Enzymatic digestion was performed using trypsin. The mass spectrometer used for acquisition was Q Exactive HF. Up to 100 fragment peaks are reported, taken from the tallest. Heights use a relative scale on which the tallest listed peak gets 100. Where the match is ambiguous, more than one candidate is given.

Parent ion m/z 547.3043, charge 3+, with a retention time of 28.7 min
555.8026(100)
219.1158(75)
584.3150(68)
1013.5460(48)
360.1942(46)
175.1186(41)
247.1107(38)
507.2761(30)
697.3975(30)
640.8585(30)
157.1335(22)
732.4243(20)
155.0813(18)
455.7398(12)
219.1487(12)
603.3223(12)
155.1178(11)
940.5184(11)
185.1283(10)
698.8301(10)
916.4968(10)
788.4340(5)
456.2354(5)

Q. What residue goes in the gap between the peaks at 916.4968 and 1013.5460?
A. The residue matching the gap of 97.0492 is proline (P), residue mass 97.0528.

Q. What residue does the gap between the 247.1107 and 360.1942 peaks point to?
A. gap=113.0835; residue=leucine or isoleucine (L/I); residue mass=113.0841

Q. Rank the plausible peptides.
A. M(+15.99)VLLGPPGAGKGTQAAR, probability 0.99

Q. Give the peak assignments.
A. y1 175.1186; y6 603.3223; y8 788.4340; y10 916.4968; y11 1013.5460; y11++ 507.2761; y12++ 555.8026; y13++ 584.3150; y14++ 640.8585; y15++ 697.3975; b2 247.1107; b3 360.1942; a2 219.1158; int GP 155.0813

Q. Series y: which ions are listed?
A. y1, y6, y8, y10, y11, y12, y13, y14 and y15.

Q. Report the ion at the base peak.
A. The peak at m/z 555.8026 is assigned to y12++, which represents the last 12 residues (PPGAGKGTQAAR), charge 2+.